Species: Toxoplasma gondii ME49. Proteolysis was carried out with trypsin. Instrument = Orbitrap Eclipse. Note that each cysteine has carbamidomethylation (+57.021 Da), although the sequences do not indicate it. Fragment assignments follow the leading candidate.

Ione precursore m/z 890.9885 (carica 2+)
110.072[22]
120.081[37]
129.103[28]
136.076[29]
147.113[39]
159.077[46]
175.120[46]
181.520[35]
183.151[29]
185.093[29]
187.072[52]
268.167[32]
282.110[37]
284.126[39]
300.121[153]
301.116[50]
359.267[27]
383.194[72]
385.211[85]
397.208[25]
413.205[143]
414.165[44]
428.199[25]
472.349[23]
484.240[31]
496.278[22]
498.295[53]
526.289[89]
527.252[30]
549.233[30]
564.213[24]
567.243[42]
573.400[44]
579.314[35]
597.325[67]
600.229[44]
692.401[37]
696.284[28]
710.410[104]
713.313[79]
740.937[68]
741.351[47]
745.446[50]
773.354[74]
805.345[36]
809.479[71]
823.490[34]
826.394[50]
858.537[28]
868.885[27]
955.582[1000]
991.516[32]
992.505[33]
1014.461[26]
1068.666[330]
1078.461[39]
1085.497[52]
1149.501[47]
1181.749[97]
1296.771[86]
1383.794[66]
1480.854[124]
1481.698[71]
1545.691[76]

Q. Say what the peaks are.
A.
- 147.113: y1
- 359.267: y3
- 472.349: y4
- 573.400: y5
- 745.446: y7
- 858.537: y8
- 955.582: y9
- 1068.666: y10
- 1181.749: y11
- 1296.771: y12
- 1383.794: y13
- 692.401: y13++
- 1480.854: y14
- 740.937: y14++
- 187.072: b2
- 301.116: b3
- 600.229: b6
- 713.313: b7
- 826.394: b8
- 129.103: y1-H2O
- 696.284: b7-NH3
- 159.077: a2
- 185.093: int. PS
- 268.167: int. PLG
- 282.110: int. PSD-H2O
- 300.121: int. PSD
- 383.194: int. PLGD
- 413.205: int. PSDI
- 414.165: int. NPSD
- 484.240: int. PLGDT
- 526.289: int. PSDIL
- 597.325: int. PLGDTI

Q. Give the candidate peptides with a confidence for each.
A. DANPSDILPLGDTILVK (confident)